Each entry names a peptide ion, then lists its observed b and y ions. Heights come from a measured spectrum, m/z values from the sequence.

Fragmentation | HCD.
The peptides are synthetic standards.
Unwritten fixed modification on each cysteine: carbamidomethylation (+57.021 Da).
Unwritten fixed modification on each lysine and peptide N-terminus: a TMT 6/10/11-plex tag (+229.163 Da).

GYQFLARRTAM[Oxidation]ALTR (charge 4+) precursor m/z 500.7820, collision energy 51
175.119=100 [y(1)]
195.129=1 [y(3)^2]
276.167=22 [y(2)]
287.192=74 [b(1)]
389.251=17 [y(3)]
407.907=4 [b(8)^3]
441.589=2 [b(9)^3]
450.255=84 [b(2)]
460.288=35 [y(4)]
465.268=2 [b(10)^3]
533.306=13 [b(7)^2]
546.309=1 [y(9)^2]
578.314=61 [b(3)]
611.356=2 [b(8)^2]
661.880=2 [b(9)^2]
697.399=13 [b(10)^2]
725.382=17 [b(4)]
838.466=6 [b(5)]
909.503=5 [b(6)]
1065.604=2 [b(7)]

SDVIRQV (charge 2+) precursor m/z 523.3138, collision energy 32
118.086=4 [y(1)]
317.202=5 [b(1)]
400.745=100 [b(5)^2]
402.246=6 [y(3)]
432.229=69 [b(2)]
464.774=23 [b(6)^2]
515.330=14 [y(4)]
531.298=52 [b(3)]
614.398=52 [y(5)]
644.382=45 [b(4)]
729.425=5 [y(6)]

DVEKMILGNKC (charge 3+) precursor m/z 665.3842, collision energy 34
179.048=14 [y(1)]
345.197=66 [b(1)]
410.731=3 [y(5)^2]
444.266=17 [b(2)]
465.787=39 [b(4)^2]
531.307=100 [b(5)^2]
536.306=15 [y(2)]
573.308=25 [b(3)]
587.849=93 [b(6)^2]
644.391=55 [b(7)^2]
650.349=20 [y(3)]
672.902=15 [b(8)^2]
707.371=63 [y(4)]
711.422=20 [y(8)^2]
729.923=10 [b(9)^2]
775.944=10 [y(9)^2]
820.455=41 [y(5)]
825.478=21 [y(10)^2]
930.566=3 [b(4)]
933.539=14 [y(6)]
1061.607=4 [b(5)]
1064.579=8 [y(7)]
1174.691=4 [b(6)]
1287.775=4 [b(7)]

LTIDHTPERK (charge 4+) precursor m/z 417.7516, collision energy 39
266.692=15 [y(2)^2]
331.213=3 [y(3)^2]
332.864=11 [y(6)^3]
343.254=58 [b(1)]
376.276=44 [y(1)]
379.740=80 [y(4)^2]
405.240=12 [b(5)^2]
430.264=55 [y(5)^2]
431.577=13 [b(9)^3]
444.302=100 [b(2)]
455.763=6 [b(6)^2]
498.793=46 [y(6)^2]
504.290=7 [b(7)^2]
556.307=25 [y(7)^2]
557.386=19 [b(3)]
663.372=5 [y(9)^2]
672.413=65 [b(4)]
758.472=5 [y(4)]

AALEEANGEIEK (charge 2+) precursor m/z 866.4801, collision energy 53
301.207=100 [b(1)]
372.244=71 [b(2)]
376.276=11 [y(1)]
485.328=20 [b(3)]
505.318=4 [y(2)]
614.371=14 [b(4)]
618.402=1 [y(3)]
743.414=7 [b(5)]
814.451=2 [b(6)]

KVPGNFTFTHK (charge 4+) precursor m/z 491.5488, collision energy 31
257.171=86 [y(2)^2]
294.218=13 [b(1)^2]
307.695=41 [y(3)^2]
343.752=30 [b(2)^2]
376.276=93 [y(1)]
381.229=11 [y(4)^2]
420.789=12 [b(4)^2]
426.566=2 [y(9)^3]
431.753=4 [y(5)^2]
477.810=90 [b(5)^2]
505.287=2 [y(6)^2]
513.335=99 [y(2)]
529.973=3 [b(10)^3]
551.345=62 [b(6)^2]
587.428=4 [b(1)]
601.869=100 [b(7)^2]
614.382=48 [y(3)]
639.346=11 [y(9)^2]
675.403=34 [b(8)^2]
686.497=7 [b(2)]
725.927=29 [b(9)^2]
761.451=23 [y(4)]
862.498=4 [y(5)]
954.614=2 [b(5)]
1101.682=1 [b(6)]

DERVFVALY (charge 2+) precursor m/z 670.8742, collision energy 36
182.081=21 [y(1)]
295.165=16 [y(2)]
345.197=29 [b(1)]
365.208=7 [b(4)^2]
438.742=39 [b(5)^2]
488.277=51 [b(6)^2]
523.795=100 [b(7)^2]
580.337=37 [b(8)^2]
630.341=5 [b(3)]
711.408=1 [y(6)]
729.409=3 [b(4)]
867.509=8 [y(7)]
876.478=8 [b(5)]
975.546=13 [b(6)]
996.551=43 [y(8)]
1046.583=22 [b(7)]
1159.667=4 [b(8)]